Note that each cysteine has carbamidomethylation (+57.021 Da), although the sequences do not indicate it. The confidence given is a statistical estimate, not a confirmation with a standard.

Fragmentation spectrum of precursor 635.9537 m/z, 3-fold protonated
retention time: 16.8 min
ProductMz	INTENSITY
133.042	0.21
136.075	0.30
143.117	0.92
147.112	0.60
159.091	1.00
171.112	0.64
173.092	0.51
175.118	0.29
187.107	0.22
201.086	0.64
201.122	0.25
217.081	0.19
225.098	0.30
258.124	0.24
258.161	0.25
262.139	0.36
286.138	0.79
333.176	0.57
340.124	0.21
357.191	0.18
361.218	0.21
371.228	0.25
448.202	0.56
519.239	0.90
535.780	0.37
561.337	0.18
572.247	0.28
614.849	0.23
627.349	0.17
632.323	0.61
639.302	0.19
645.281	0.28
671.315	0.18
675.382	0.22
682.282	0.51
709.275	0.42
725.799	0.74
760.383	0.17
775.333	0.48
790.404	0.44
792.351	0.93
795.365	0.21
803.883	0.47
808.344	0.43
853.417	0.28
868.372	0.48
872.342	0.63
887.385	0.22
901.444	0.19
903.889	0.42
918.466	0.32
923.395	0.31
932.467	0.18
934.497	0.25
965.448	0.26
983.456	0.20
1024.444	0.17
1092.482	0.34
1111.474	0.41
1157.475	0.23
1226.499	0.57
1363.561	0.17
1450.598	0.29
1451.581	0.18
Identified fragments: y1 147.112 | y2 262.139 | y3 333.176 | y4 448.202 | y5 519.239 | y6 632.323 | y7 792.351 | y8 923.395 | y9 1024.444 | y10 1111.474 | y11 1226.499 | y12 1363.561 | y12(2+) 682.282 | y13 1450.598 | y13(2+) 725.799 | y14(2+) 775.333 | y15(2+) 868.372 | y16(2+) 903.889 | b2 171.112 | b3 357.191 | b9 983.456 | b9-18 965.448 | a2 143.117 | internal VS 187.107 | internal SH 225.098 | internal AW 258.124 | internal SHD 340.124 | immonium C(cam) 133.042 | immonium W 159.091
Peptide: VAWVSHDSTMCLADADK
Probability: 99%
Not ruled out: nothing close
Formula: C80H124N22O28S2; Calculated monoisotopic mass: 1904.8397 Da; Error: -0.2 ppm; Explained intensity: 56%; Stretches of unproven order: none

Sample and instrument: In terms of species, the sample is from Canis lupus lupus. Proteins extracted in urea/TEAB with protease inhibitor (EasyPep kit), reduced with TCEP, alkylated with iodoacetamide, digested 3 h, cleaned up, dried and resuspended in 0.1% formic acid; analysed on a Q Exactive. Experimental condition: material: periodontal ligament stem cells. The peptides come from proteins digested with trypsin. Acquisition instrument: Q Exactive.